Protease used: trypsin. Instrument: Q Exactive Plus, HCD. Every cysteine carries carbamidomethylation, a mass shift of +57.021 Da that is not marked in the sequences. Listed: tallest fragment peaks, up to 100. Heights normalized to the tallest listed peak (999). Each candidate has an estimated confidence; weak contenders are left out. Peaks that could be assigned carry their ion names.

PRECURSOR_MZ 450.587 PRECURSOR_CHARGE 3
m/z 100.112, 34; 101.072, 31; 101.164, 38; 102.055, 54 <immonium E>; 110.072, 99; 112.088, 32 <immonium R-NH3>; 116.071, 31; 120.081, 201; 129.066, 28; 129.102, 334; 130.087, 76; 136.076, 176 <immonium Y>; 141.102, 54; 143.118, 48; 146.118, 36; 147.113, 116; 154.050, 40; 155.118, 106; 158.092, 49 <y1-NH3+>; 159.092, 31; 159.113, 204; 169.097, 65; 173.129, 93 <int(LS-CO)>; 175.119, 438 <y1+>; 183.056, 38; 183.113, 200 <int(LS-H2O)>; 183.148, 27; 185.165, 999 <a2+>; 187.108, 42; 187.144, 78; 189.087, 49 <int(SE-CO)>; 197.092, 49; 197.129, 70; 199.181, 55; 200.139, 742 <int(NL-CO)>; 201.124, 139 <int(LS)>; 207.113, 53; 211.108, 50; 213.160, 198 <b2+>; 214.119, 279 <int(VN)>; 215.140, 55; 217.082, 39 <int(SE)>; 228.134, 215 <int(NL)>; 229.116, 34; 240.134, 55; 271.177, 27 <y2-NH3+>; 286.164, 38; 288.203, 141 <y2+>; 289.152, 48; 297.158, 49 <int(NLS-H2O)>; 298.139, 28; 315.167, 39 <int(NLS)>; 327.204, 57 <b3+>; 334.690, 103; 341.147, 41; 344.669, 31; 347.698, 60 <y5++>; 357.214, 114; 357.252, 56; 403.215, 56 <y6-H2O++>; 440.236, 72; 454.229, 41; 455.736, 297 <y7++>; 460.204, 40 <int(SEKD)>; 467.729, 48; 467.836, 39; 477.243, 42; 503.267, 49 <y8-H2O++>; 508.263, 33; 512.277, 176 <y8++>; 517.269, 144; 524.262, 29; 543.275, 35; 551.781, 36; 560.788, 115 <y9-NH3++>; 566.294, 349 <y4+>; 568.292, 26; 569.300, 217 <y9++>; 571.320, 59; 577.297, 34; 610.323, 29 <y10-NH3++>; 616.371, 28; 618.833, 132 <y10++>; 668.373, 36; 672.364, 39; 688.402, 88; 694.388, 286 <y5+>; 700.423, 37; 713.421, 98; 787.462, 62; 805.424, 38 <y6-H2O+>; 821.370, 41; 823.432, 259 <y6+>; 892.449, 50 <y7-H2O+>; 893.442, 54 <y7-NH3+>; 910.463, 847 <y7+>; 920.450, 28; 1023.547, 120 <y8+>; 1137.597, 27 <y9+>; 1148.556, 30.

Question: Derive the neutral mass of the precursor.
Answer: 1348.739 Da, where the mass equals 3 times (m/z − 1.00728).

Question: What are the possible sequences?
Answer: LVNLSEKDYIR (99%)

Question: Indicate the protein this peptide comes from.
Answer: Obg-like ATPase 1 (OLA1, Q9NTK5), residues 228 to 238.

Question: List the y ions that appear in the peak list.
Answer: y1, y2, y4, y5, y6, y7, y8, y9 and y10.